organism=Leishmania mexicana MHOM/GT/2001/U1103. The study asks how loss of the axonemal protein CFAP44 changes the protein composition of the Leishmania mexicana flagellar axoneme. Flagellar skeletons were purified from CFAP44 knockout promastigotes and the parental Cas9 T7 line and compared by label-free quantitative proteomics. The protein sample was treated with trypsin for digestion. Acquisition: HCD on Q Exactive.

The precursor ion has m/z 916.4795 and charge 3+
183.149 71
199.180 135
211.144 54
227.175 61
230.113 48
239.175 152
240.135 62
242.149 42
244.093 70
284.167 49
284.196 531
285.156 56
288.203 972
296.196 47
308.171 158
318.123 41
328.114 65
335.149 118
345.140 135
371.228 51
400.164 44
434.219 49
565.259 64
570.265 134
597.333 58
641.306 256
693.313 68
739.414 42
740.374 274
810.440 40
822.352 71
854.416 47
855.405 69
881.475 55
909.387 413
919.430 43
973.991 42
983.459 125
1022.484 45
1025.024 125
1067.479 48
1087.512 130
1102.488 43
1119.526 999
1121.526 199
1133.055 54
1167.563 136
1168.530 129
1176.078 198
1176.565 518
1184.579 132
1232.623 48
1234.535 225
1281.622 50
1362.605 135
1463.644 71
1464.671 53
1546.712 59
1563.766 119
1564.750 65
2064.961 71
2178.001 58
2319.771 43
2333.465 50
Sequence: AVLLSSETLNRPQGPPPAC[+57.0215]VGAEDLR [probable]
PTMs: carbamidomethylation on C19; Monoisotopic mass: 2746.4072 Da; Share of listed intensity explained: 32%; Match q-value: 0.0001; Source protein: Rib72 protein-like protein (LMXM_36_6380, E9AU74); Species: Leishmania mexicana; Precursor neutral mass: 2746.417 Da; Order taken from the database: A1-L3, S5-T8, L9-R11, P12-G14, P17-A18, C19-D24, L25-R26
Ions assigned: y2 at 288.203, b3 at 284.196, y12 2+ at 641.306, y22 2+ at 1176.078, y11-NH3 at 1167.563, y11 at 1184.579, y10 at 1087.512, y15 at 1563.766, y15-NH3 at 1546.712, y12 at 1281.622, y23 2+ at 1232.623, y8 at 919.430, y18 2+ at 973.991
Probable second peptide in the scan: VAHFDAVNETTVTQDPISEQMVC[+57.0215]R (3+, m/z 916.43): b3 at 308.171, y2 at 335.149, y3 at 434.219, y4 at 565.259, b5 at 570.265, y5 at 693.313, b7 at 740.374, b8 at 854.416, y7 at 909.387, b9 at 983.459, y9 at 1119.526, y11 at 1362.605, y19 at 2178.001